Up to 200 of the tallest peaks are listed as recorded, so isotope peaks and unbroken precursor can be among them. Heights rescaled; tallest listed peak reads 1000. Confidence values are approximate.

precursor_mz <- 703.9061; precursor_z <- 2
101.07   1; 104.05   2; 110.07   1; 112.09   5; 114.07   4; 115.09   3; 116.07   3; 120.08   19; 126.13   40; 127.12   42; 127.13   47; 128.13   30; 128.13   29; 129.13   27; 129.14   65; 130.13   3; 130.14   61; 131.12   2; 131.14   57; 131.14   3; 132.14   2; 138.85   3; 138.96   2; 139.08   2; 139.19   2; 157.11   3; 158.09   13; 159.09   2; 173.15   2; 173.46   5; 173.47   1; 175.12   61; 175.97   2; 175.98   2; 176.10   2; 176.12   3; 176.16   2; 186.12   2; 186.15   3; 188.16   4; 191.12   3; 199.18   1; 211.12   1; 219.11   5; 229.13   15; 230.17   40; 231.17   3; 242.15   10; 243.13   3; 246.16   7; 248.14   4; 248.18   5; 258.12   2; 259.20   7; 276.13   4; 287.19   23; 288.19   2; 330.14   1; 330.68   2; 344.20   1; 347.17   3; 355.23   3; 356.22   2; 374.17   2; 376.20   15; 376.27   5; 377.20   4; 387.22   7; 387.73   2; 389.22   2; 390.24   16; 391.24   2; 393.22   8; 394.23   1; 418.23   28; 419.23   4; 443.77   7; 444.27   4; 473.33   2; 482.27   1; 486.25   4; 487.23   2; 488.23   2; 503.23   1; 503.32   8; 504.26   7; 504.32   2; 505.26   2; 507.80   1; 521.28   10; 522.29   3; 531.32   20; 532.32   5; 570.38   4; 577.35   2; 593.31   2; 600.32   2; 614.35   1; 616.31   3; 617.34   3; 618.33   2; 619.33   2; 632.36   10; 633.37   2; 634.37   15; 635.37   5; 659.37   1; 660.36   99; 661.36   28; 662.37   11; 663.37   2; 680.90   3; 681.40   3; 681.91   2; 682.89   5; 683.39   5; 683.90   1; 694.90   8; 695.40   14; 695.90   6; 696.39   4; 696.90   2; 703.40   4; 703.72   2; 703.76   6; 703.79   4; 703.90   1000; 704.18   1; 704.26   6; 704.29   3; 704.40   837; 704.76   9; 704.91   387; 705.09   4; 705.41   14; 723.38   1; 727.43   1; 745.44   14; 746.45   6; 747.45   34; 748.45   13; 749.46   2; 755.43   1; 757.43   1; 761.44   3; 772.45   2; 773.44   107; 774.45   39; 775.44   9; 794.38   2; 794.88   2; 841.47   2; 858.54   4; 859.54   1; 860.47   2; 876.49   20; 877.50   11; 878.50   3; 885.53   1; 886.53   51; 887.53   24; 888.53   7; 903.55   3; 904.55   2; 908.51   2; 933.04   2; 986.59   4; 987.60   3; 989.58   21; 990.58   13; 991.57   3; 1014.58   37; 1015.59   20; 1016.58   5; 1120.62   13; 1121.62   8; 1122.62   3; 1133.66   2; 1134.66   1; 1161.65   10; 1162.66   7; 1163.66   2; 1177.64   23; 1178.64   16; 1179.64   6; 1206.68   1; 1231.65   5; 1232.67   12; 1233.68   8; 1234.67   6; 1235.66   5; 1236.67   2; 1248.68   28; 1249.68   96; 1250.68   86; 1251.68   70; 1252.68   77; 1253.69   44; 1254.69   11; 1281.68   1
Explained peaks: 175.12 [y1 +R], 246.16 [y2 +A], 393.22 [y3 +F], 521.28 [y4 +Q], 634.37 [y5 +I], 747.45 [y6 +I], 876.49 [y7 +E], 989.58 [y8 +L], 1120.62 [y9 +M], 287.19 [b1 +(+229.16)-G], 418.23 [b2 +M], 531.32 [b3 +L], 660.36 [b4 +E], 773.44 [b5 +I], 886.53 [b6 +I], 1014.58 [b7 +Q], 1161.65 [b8 +F], 157.11 [y1-H2O], 158.09 [y1-NH3], 229.13 [y2-NH3], 376.20 [y3-NH3], 504.26 [y4-NH3], 617.34 [y5-NH3], 755.43 [b5-H2O], 259.20 [a1], 390.24 [a2], 503.32 [a3], 632.36 [a4], 745.44 [a5], 986.59 [a7], 1133.66 [a8], 694.90 [p-H2O^2], 703.90 [p^2], 191.12 [internal-FA-CO], 219.11 [internal-FA], 242.15 [internal-IQ], 243.13 [internal-LE], 248.14 [internal-QF-CO], 276.13 [internal-QF], 347.17 [internal-QFA], 355.23 [internal-IIQ], 356.22 [internal-LEI], 374.17 [internal-MLE], 389.22 [internal-IQF], 101.07 [Imm-Q], 104.05 [Imm-M], 112.09 [Imm-R-NH3], 120.08 [Imm-F], 230.17 [cleaved tag], 126.13 [tag reporter], 127.12 [tag reporter], 127.13 [tag reporter], 128.13 [tag reporter], 128.13 [tag reporter], 129.13 [tag reporter], 129.14 [tag reporter], 130.13 [tag reporter], 130.14 [tag reporter], 131.14 [tag reporter], 131.14 [tag reporter], 132.14 [tag reporter M+1], 231.17 [cleaved tag M+1], 288.19 [b1 M+1], 377.20 [y3-NH3 M+1], 391.24 [a2 M+1], 394.23 [y3 M+1], 419.23 [b2 M+1], 504.32 [a3 M+1], 505.26 [y4-NH3 M+1], 522.29 [y4 M+1], 532.32 [b3 M+1], 633.37 [a4 M+1], 635.37 [y5 M+1], 661.36 [b4 M+1], 662.37 [b4 M+2], 663.37 [b4 M+3], 746.45 [a5 M+1], 748.45 [y6 M+1], 749.46 [y6 M+2], 774.45 [b5 M+1], 775.44 [b5 M+2], 877.50 [y7 M+1], 878.50 [y7 M+2], 887.53 [b6 M+1], 888.53 [b6 M+2], 987.60 [a7 M+1], 990.58 [y8 M+1], 1015.59 [b7 M+1], 1016.58 [b7 M+2], 1121.62 [y9 M+1], 1122.62 [y9 M+2], 1134.66 [a8 M+1], 1162.66 [b8 M+1], 1163.66 [b8 M+2]
Candidate peptides: {"(+229.16)-GMLEIIQFAR": "99%"}
Chemical formula: C61[13C]4H108N15[15N]O16S | Explained intensity: 55% | Protein match: Glycerol-3-phosphate dehydrogenase [NAD(+)] (CTHT_0056030, G0SC59) | Protein's organism: Chaetomium thermophilum | Measured neutral mass: 1405.798 Da

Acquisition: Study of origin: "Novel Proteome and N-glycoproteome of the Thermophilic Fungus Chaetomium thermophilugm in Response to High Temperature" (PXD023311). The sample was prepared from Thermochaetoides thermophila. Conditions of this sample: strain: CGMCC 3.17990; material: mycelium; medium: CCM medium; time: 3 days growth; temperature: 30, 50 and 55 °C mixed in one TMT set; fraction: 8. The protease used was trypsin. Which instrument and fragmentation? Q Exactive Plus and HCD.